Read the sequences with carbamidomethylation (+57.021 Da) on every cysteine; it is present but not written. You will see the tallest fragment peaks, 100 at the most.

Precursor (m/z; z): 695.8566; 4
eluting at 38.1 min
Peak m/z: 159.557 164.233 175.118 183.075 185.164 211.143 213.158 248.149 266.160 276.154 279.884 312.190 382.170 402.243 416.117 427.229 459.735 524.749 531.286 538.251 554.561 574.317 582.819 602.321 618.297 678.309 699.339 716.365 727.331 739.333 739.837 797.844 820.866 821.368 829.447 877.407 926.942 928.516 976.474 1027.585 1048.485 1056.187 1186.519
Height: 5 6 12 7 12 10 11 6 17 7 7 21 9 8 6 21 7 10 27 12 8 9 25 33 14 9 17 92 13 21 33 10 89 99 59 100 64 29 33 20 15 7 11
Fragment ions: 175.118 = y1 +R, 402.243 = y3 +QV, 531.286 = y4 +E, 602.321 = y5 +A, 716.365 = y6 +N, 829.447 = y7 +I, 928.516 = y8 +V, 1027.585 = y9 +V, 266.160 = b2 +HK, 739.333 = b13++, 820.866 = b14++ +Y, 877.407 = b15++ +I, 926.942 = b16++ +V, 618.297 = b16+++, 976.474 = b17++ +V, 699.339 = y6-NH3, 248.149 = b2-H2O, 185.164 = int IV-CO, 213.158 = int IV, 739.837 = b13++ isotope, 821.368 = b14++ isotope
Candidate: HKPEYTPHVDTGDYIVVINAEQVR, fairly confident, 90%
Modified residues: none
Formula: C124H190N34O39
Theoretical neutral mass: 2779.3929 Da
Mass error: +1.6 ppm
Bond coverage: 11 of 23
Observed mass: 2779.397 Da
Order not fixed by the main ion series: H1-K2, P3-D13, Q22-V23

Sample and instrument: Peptides were generated by digestion with trypsin. Setup: Orbitrap Fusion Lumos, HCD.